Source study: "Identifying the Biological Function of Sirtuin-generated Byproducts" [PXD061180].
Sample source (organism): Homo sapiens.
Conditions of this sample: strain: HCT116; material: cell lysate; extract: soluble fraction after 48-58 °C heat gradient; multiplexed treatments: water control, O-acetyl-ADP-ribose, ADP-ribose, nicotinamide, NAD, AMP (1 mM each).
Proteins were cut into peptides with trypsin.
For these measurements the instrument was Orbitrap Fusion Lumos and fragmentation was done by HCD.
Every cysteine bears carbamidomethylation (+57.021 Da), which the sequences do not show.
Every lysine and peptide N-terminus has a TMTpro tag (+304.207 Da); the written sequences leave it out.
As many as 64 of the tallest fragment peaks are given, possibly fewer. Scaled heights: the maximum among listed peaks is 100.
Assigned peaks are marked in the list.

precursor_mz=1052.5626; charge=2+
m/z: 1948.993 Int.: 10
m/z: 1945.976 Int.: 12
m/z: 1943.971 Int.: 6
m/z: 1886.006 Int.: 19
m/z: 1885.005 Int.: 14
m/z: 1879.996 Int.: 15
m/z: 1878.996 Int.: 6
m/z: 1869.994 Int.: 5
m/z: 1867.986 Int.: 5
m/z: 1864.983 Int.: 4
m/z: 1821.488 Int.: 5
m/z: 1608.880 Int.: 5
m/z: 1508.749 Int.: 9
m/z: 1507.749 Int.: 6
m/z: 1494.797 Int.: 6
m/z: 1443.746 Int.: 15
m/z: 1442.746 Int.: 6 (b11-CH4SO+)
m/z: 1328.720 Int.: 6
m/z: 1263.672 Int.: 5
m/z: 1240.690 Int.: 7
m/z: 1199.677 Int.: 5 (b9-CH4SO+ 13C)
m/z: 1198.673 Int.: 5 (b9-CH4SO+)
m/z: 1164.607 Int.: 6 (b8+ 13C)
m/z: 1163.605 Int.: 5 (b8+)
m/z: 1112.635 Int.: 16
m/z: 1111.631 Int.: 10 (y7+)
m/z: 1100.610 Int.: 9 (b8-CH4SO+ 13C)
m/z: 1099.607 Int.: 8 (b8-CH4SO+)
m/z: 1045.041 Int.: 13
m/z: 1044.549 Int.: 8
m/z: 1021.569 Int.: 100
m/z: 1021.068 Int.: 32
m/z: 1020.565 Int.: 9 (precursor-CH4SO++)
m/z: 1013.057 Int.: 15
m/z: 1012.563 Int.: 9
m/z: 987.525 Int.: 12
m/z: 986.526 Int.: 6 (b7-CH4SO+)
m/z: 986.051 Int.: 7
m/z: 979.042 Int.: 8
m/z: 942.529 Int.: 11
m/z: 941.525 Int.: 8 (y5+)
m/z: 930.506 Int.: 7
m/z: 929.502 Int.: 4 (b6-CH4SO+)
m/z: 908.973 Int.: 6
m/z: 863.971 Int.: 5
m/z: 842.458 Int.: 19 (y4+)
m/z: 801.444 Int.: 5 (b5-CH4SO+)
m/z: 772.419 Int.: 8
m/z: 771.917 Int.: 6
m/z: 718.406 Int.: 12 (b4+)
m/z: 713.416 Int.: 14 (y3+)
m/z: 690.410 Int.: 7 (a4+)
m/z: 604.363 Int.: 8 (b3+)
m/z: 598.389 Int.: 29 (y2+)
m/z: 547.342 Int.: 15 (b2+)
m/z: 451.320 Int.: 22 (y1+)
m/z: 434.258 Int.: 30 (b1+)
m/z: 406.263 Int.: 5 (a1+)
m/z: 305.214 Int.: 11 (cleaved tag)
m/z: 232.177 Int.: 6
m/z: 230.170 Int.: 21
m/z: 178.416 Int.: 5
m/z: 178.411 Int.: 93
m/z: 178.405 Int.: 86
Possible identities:
1. ELGNM(ox)QGLVEDFK (99%)
Elemental formula: C80[13C]14H152N18[15N]4O29S
Monoisotopic mass: 2103.1167 Da
Error: -2.9 ppm
Bonds covered: 10 of 12
Source protein: Keratin, type II cytoskeletal 8 (KRT8, P05787)
Location: 164-176
Measured neutral mass: 2103.111 Da
Residues the ladder does not order: M5-Q6, G7-L8